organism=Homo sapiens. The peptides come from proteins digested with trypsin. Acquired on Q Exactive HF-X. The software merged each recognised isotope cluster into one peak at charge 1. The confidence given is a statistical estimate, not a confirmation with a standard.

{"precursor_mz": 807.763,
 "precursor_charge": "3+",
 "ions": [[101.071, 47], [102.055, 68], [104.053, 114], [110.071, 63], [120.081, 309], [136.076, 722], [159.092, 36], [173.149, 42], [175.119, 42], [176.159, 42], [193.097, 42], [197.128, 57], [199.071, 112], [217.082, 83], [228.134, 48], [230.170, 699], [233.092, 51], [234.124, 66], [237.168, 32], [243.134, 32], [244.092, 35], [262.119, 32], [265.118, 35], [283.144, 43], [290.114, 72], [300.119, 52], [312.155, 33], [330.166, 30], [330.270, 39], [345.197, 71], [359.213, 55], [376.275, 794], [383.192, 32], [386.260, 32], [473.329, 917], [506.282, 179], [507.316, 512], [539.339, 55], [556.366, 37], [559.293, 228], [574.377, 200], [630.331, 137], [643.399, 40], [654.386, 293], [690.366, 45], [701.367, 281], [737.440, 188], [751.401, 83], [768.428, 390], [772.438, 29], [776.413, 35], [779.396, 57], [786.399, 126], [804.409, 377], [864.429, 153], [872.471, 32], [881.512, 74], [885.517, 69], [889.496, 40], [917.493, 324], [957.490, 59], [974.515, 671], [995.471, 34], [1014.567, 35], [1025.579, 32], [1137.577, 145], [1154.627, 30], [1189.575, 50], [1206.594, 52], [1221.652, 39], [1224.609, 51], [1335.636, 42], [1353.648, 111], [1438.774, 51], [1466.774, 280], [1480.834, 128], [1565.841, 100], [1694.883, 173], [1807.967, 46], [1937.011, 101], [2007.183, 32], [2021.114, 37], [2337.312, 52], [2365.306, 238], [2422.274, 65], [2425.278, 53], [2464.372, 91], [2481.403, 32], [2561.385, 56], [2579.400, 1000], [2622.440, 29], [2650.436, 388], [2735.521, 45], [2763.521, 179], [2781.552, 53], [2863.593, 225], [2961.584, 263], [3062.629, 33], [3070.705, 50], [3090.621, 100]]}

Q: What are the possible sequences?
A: [TMT6plex]-EFPSNLGYSELAFYTPK[TMT6plex] (99%)

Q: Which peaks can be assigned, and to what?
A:
ion	m/z
immonium E	102.06
immonium F	120.08
immonium Y	136.08
whole tag	230.17
y2++	237.17
int SEL-H2O	312.16
int SEL	330.17
b1	359.21
y1	376.28
y2	473.33
b2	506.28
y3-H2O	556.37
y3	574.38
b4	690.37
y4	737.44
a5	776.41
b5-H2O	786.40
b5	804.41
a6	889.50
b6	917.49
b7-NH3	957.49
b7	974.52
b8	1137.58
b9-H2O	1206.59
b9	1224.61
b10-H2O	1335.64
b10	1353.65

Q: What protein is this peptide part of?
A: Vacuolar protein sorting-associated protein 18 homolog (VPS18, Q9P253), residues 260 to 276.

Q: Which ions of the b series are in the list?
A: b1, b2, b4, b5, b6, b7, b8, b9 and b10.

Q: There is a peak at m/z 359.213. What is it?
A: m/z 359.213 is identified as b1, representing the first residue (E), charge 1+.

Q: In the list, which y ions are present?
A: y1, y2, y3 and y4.